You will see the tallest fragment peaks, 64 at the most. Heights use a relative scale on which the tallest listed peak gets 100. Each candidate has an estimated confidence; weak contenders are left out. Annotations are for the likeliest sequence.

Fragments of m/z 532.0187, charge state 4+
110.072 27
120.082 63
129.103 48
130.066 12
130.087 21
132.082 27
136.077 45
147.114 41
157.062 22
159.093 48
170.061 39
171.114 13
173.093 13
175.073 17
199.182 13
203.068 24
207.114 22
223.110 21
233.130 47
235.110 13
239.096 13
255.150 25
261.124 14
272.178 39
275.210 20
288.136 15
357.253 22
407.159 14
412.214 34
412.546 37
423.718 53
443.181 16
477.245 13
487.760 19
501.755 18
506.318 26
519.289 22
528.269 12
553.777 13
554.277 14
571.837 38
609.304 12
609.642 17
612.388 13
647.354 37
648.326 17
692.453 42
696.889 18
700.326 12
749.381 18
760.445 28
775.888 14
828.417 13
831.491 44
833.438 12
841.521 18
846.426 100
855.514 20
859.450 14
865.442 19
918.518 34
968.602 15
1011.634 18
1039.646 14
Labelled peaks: 147.114 [y1], 275.210 [y2], 648.326 [y5], 749.381 [y6], 846.426 [y7], 423.718 [y7(2+)], 553.777 [y9(2+)], 775.888 [y13(2+)], 609.304 [y15(3+)], 129.103 [y1-H2O], 130.087 [y1-NH3], 828.417 [y7-H2O], 865.442 [b7-NH3], 501.755 [b8-NH3(2+)], 272.178 [a2], 443.181 [int PTED], 700.326 [int PTEDEK], 110.072 [imm H], 120.082 [imm F], 136.077 [imm Y], 159.093 [imm W], 554.277 [y9(2+) 13C], 609.642 [y15(3+) 13C]
Best match: WLFQHIGHPYPTEDEKK
How sure: 0.99
Mods: none
Molecular formula: C100H141N25O27
Protein's organism: Homo sapiens
Observed mass: 2124.046 Da

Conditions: Sample from Homo sapiens. Fragmentation mode: HCD.